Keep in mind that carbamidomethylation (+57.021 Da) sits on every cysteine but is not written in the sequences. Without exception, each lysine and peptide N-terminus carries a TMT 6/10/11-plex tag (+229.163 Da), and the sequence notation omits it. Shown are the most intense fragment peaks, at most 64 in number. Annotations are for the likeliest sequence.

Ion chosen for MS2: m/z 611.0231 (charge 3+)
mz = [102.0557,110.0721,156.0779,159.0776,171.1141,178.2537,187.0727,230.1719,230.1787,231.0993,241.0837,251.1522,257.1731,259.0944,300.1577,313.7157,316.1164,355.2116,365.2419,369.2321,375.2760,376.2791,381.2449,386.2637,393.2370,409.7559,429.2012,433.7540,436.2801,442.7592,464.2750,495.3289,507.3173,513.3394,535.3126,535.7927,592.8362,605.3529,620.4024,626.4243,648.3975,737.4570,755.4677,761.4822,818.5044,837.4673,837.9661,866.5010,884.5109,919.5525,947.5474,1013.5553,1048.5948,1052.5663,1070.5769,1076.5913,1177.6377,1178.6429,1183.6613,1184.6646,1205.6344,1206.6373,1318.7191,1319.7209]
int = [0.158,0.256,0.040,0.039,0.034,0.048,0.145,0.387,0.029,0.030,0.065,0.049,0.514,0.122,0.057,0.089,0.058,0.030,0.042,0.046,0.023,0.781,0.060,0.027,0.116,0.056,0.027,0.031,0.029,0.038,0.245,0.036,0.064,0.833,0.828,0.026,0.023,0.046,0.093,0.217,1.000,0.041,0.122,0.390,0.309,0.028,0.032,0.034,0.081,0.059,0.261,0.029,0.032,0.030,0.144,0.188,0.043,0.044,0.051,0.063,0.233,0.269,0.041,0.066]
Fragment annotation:
376.2791 y1+ +K
513.3394 y2+ +H
257.1731 y2++
626.4243 y3+ +L
313.7157 y3++
755.4677 y4+ +E
884.5109 y5+ +E
442.7592 y5++
1013.5553 y6+ +E
1070.5769 y7+ +G
535.7927 y7++
1183.6613 y8+ +L
393.2370 b1+ +Y
464.2750 b2+ +A
535.3126 b3+ +A
648.3975 b4+ +I
761.4822 b5+ +L
818.5044 b6+ +G
947.5474 b7+ +E
1076.5913 b8+ +E
1205.6344 b9+ +E
1318.7191 b10+ +L
495.3289 y2-H2O+
737.4570 y4-H2O+
369.2321 y4-H2O++
866.5010 y5-H2O+
433.7540 y5-H2O++
1052.5663 y7-H2O+
365.2419 a1+
436.2801 a2+
507.3173 a3+
620.4024 a4+
919.5525 a7+
1048.5948 a8+
1177.6377 a9+
605.3529 prec-NH3+++
159.0776 internal-GE-CO
171.1141 internal-LG
187.0727 internal-GE
231.0993 internal-EE-CO
241.0837 internal-EE-H2O
251.1522 internal-LH
259.0944 internal-EE
300.1577 internal-LGE
316.1164 internal-GEE
429.2012 internal-LGEE
102.0557 Imm-E
110.0721 Imm-H
230.1719 intact tag
1178.6429 a9+ isotope
1184.6646 y8+ isotope
1206.6373 b9+ isotope
Rank 1: YAAILGEEELHK
Match confidence: firm, 99%
Other possibilities: n/a
Calculated monoisotopic mass: 1830.0293 Da
Precursor mass error: +9.9 ppm
Explained intensity: 95%
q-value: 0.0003
Termini: one end was not made by the enzyme

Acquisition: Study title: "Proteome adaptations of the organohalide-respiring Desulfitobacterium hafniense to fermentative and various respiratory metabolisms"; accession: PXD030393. The sample is from Desulfitobacterium hafniense DCB-2. Sample conditions: strain: DCB-2; material: cells; extract: OFF-Gel peptide fraction; fraction: 03. Proteolysis was carried out with trypsin. Fragmentation by HCD; spectra measured on Orbitrap Fusion Lumos.